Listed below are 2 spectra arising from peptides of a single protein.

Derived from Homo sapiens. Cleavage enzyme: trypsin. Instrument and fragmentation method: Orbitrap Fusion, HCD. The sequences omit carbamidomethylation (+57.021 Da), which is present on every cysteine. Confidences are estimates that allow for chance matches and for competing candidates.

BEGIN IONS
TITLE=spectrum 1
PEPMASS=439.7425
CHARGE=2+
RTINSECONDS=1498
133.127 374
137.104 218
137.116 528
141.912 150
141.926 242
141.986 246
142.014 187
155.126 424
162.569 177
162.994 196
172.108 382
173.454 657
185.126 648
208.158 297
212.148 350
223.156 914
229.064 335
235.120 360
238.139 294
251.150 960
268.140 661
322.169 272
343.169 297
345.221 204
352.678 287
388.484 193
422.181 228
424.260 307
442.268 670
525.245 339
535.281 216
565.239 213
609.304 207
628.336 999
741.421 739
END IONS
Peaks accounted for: y2 +GK(+4) = 208.158; y3 +H = 345.221; y4 +P = 442.268; y6 +GE = 628.336; y7 +L = 741.421; b2 +HL = 251.150; y1-H2O = 133.127; y4-H2O = 424.260; a2 = 223.156
Peptide call: HLGEPHGK(+4)
Match confidence: 99%

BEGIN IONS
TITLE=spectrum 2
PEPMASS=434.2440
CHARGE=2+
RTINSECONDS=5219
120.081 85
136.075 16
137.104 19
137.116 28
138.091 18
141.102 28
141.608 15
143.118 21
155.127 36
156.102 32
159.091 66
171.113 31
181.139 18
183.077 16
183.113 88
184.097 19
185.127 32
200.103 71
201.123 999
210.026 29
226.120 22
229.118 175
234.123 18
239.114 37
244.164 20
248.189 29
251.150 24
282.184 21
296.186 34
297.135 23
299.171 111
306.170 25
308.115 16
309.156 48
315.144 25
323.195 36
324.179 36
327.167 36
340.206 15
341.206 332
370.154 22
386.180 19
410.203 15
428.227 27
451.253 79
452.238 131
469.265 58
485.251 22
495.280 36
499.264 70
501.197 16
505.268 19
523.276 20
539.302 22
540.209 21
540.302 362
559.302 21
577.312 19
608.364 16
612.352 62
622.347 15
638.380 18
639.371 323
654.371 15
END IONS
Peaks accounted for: y1 +K(+8) = 155.127; y2 +W = 341.206; y3 +Q = 469.265; y4 +A = 540.302; y5 +V = 639.371; b2 +DL = 229.118; y1-H2O = 137.116; y2-H2O = 323.195; y2-NH3 = 324.179; y3-H2O = 451.253; y3-NH3 = 452.238; y4-NH3 = 523.276; y5-NH3 = 622.347; a2 = 201.123; int(VA-CO) = 143.118; int(VA) = 171.113; int(AQ) = 200.103; int(VAQ) = 299.171; int(QW) = 315.144; int(AQW) = 386.180; int(VAQW) = 485.251; Imm-W = 159.091
Peptide call: DLVAQWK(+8)
Match confidence: 99%

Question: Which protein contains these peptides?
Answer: Elongin-A (ELOA, Q14241).

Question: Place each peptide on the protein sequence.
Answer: DLVAQWK (67-73), HLGEPHGK (229-236).

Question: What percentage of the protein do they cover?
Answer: Out of 772 residues, 15; that is 2%.